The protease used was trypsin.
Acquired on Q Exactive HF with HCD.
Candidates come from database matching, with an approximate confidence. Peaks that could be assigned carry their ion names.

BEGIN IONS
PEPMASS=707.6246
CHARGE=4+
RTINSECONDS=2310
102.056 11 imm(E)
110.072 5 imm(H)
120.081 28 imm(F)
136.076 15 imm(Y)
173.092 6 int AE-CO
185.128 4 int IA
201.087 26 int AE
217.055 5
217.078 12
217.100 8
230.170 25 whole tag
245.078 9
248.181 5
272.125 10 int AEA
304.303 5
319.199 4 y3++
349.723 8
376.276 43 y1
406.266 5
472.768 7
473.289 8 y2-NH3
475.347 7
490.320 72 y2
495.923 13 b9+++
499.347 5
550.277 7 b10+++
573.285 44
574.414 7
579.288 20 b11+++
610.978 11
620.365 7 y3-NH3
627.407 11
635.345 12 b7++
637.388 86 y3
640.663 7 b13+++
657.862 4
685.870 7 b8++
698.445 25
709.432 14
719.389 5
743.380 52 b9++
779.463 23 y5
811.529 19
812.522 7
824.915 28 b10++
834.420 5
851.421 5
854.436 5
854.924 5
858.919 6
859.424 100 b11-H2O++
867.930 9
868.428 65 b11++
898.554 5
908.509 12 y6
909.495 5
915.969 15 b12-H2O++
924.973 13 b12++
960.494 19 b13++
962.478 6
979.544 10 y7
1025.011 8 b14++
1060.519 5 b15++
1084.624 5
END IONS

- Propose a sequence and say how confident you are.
  (tmt)-NK(tmt)HMNADTDYSIAEAAFNK(tmt) (confidence 0.99)